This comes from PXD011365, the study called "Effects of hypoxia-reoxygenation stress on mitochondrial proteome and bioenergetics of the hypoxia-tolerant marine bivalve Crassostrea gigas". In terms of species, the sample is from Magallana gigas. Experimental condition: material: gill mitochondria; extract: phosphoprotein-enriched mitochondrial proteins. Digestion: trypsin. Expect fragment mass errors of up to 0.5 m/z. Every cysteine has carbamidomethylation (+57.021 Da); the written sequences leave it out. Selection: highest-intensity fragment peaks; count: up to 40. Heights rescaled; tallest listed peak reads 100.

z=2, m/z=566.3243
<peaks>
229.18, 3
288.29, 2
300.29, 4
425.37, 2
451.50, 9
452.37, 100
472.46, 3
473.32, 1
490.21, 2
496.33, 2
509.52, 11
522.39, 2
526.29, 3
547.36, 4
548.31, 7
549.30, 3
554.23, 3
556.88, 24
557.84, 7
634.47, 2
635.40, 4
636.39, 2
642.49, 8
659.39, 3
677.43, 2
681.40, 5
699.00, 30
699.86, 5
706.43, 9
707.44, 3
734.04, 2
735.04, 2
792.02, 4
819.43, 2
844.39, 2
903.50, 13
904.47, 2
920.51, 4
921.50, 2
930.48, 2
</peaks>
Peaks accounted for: y3 +YLR 451.50, y7 903.50, y7²⁺ 452.37, b2 +LD 229.18, b6 681.40, y4-NH3 547.36, y5-H2O 659.39, y7 13C 904.47
Plausible peptides:
* LDPELLYLR - very high, 99%
Formula: C53H86N12O15
Bond coverage: 2 of 8
Protein match: Large ribosomal subunit protein bL19m (A0A8W8MXV7)
Position in protein: 199-207
Protein's organism: Magallana gigas
Measured neutral mass: 1130.634 Da
Stretches of unproven order: L1-D2, P3-L6, Y7-R9